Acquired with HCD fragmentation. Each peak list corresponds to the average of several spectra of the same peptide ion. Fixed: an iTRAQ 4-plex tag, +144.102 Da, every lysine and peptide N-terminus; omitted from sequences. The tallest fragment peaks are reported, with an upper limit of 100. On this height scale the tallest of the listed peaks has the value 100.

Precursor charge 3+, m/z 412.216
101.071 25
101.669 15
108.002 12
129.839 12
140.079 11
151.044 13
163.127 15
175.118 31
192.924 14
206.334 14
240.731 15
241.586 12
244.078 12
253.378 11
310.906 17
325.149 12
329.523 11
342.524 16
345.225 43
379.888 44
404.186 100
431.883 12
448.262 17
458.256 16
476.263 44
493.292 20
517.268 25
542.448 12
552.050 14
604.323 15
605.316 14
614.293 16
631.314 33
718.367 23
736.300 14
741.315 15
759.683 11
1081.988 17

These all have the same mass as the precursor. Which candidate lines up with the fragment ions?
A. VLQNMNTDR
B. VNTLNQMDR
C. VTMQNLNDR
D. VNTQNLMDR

C, sequence VTMQNLNDR.

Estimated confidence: 0.99
Matched peaks: 101.07: Imm-Q | 175.12: y1 | 345.23: b2 | 404.19: y3 | 458.26: b3-H2O | 476.26: b3 | 517.27: y4 | 604.32: b4 | 614.29: y5-NH3 | 631.31: y5 | 718.37: b5